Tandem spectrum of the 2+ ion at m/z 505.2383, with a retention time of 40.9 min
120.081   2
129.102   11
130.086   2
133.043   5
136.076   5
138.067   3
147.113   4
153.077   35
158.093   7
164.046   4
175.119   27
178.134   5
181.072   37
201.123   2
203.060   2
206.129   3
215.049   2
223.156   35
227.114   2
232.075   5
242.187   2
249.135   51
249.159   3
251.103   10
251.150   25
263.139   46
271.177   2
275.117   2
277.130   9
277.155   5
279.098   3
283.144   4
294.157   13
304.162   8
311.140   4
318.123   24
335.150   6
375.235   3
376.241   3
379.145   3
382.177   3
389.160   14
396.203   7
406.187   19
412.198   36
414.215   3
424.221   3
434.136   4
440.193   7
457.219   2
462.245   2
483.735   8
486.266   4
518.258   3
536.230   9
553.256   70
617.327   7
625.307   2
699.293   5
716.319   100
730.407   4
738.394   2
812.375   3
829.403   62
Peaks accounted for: 175.119 y1; 335.150 y2; 406.187 y3; 553.256 y4; 277.130 y4^2; 716.319 y5; 829.403 y6; 181.072 b1; 294.157 b2; 457.219 b3; 158.093 y1-NH3; 318.123 y2-NH3; 389.160 y3-NH3; 536.230 y4-NH3; 699.293 y5-NH3; 812.375 y6-NH3; 153.077 a1; 232.075 internal AC(+57.02); 249.159 internal LY-CO; 277.155 internal LY; 283.144 internal YF-CO; 311.140 internal YF; 379.145 internal FAC(+57.02); 382.177 internal YFA; 424.221 internal LYF; 120.081 imm(F); 133.043 imm(C(cam)); 136.076 imm(Y)
First choice: (+43.01)-HLYFAC(+57.02)R
Match confidence: 99%
PTMs: carbamylation on the N-terminus and carbamidomethylation on C6; Elemental formula: C45H64N14O11S; Error: +2.1 ppm; Share of listed intensity explained: 60%; Species: Homo sapiens; Order not shown by the fragments: none

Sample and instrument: Material from Homo sapiens was analysed. Sample conditions: clinical group: histologically normal; time: adult; material: CD4+ T cells; extract: basic reversed-phase peptide fractionation; method: basic reversed-phase fractionation, LTQ Orbitrap Elite; fraction: 11. The protease used was trypsin. Peptides were fragmented with HCD.